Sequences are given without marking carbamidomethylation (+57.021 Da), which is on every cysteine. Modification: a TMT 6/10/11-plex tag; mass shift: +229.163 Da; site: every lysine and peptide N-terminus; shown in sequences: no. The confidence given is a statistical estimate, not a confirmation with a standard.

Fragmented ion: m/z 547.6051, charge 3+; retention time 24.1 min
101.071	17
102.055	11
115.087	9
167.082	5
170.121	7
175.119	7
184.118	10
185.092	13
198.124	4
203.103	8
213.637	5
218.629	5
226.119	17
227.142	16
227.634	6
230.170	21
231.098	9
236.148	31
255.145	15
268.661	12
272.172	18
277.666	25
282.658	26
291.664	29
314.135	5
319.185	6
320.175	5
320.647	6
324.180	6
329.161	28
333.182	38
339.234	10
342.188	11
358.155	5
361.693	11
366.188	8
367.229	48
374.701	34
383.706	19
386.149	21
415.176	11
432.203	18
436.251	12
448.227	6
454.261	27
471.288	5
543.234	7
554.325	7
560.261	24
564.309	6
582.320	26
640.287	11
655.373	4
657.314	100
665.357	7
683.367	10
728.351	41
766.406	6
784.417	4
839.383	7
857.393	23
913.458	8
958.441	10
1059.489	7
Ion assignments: 175.119: y1; 272.172: y2; 432.203: y3; 560.261: y4; 657.314: y5; 329.161: y5++; 728.351: y6; 857.393: y7; 958.441: y8; 1059.489: y9; 367.229: b1; 184.118: b1++; 454.261: b2; 227.634: b2++; 582.320: b3; 291.664: b3++; 683.367: b4; 342.188: b4++; 784.417: b5; 913.458: b6; 255.145: y2-NH3; 415.176: y3-NH3; 543.234: y4-NH3; 640.287: y5-NH3; 320.647: y5-NH3++; 839.383: y7-H2O; 436.251: b2-H2O; 218.629: b2-H2O++; 564.309: b3-H2O; 282.658: b3-H2O++; 665.357: b4-H2O; 333.182: b4-H2O++; 766.406: b5-H2O; 383.706: b5-H2O++; 448.227: b6-H2O++; 339.234: a1; 554.325: a3; 655.373: a4; 185.092: int. TT-H2O; 198.124: int. PQ-CO; 203.103: int. TT; 226.119: int. PQ; 231.098: int. TE; 386.149: int. PQC; 101.071: imm Q; 102.055: imm E; 230.170: intact tag
Likeliest peptide: HSQTTEAPQCPR
P(correct): 99%
Could also be: none close
Monoisotopic mass: 1639.7939 Da
Precursor mass error: -0.3 ppm
Matched intensity: 80%
Cleavages seen: 11 of 11
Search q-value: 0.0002
Protein match: Collagen IV NC1 domain-containing protein (Col4a5, Q8BNS7)

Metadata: Origin (species): Mus musculus. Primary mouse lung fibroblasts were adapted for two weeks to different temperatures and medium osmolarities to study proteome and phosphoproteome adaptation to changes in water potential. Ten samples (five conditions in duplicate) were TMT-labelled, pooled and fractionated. Sample conditions: material: primary lung fibroblasts; tmt channels: control, hypoosmotic, hyperosmotic, low temperature, high temperature (duplicates) mixed in one run. Digest: trypsin. Instrument and fragmentation method: Q Exactive, HCD.